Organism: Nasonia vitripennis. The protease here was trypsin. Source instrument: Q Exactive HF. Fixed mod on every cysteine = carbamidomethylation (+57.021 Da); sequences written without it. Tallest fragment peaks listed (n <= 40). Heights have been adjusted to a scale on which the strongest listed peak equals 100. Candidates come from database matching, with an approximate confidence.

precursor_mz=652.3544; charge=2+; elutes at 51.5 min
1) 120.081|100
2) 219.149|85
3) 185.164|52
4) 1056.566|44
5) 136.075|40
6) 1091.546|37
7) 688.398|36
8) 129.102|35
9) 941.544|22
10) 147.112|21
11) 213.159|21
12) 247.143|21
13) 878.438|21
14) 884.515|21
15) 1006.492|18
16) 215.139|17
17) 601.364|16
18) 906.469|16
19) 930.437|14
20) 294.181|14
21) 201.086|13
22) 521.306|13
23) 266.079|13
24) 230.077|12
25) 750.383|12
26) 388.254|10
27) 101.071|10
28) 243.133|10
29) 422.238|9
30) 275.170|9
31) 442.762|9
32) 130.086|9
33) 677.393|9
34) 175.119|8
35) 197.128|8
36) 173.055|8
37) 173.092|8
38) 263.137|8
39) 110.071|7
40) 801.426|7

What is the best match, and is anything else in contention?
  VLGQDNGVVQFK: very strong

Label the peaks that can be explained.
immonium Q at 101.07, immonium F at 120.08, y1-H2O at 129.10, y1-NH3 at 130.09, y1 at 147.11, a2 at 185.16, b2 at 213.16, y2 at 294.18, y3 at 422.24, y4 at 521.31, y6 at 677.39, y8 at 906.47, y10 at 1091.55

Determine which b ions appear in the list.
b2.